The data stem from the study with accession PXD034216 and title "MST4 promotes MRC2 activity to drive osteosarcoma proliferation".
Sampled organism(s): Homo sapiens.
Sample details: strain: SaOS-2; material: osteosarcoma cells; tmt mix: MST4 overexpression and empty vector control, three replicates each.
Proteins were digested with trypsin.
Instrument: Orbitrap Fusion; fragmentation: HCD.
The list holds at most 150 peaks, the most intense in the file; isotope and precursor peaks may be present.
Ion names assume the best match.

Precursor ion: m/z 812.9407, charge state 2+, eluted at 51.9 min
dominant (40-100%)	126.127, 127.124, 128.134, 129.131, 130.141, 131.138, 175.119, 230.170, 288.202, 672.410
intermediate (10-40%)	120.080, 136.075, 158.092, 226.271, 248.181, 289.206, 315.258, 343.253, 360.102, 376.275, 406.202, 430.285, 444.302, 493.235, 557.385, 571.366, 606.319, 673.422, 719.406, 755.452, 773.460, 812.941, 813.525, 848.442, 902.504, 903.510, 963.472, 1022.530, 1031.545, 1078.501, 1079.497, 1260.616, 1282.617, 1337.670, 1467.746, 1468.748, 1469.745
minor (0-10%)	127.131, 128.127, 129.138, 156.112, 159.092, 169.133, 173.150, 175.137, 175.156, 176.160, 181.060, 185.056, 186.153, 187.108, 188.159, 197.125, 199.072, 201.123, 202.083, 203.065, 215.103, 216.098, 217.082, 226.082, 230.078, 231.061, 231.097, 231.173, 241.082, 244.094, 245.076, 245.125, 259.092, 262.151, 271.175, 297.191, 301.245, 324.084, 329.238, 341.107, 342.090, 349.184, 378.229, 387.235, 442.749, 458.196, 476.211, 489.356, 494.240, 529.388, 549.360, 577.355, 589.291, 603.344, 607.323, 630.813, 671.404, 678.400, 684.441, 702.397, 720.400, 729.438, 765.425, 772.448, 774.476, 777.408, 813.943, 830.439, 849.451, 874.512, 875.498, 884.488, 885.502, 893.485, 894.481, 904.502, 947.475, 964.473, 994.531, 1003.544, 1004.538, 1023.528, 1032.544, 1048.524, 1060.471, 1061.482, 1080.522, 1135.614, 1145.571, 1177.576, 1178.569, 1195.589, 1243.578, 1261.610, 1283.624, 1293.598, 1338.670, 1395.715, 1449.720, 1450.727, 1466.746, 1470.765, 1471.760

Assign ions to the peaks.
120.080 F immonium
126.127 reporter
127.124 reporter
127.131 reporter
128.127 reporter
128.134 reporter
129.131 reporter
129.138 reporter
130.141 reporter
131.138 reporter
158.092 y1-NH3
175.119 y1
230.170 intact tag
231.173 intact tag 13C
271.175 y2-NH3
288.202 y2
289.206 y2 13C
315.258 a1
343.253 b1
430.285 b2
549.360 a3
577.355 b3
589.291 y10-H2O++
603.344 y5
678.400 b4
765.425 b5
812.941 p++
893.485 b6
894.481 b6 13C
947.475 y8
994.531 a7
1022.530 b7
1023.528 b7 13C
1048.524 y9
1135.614 b8
1177.576 y10-H2O
1178.569 y10-H2O 13C
1195.589 y10
1282.617 y11
1283.624 y11 13C
1337.670 b10
1338.670 b10 13C

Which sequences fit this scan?
1) (tmt)-LSFTSQELSDLR (confidence 99%)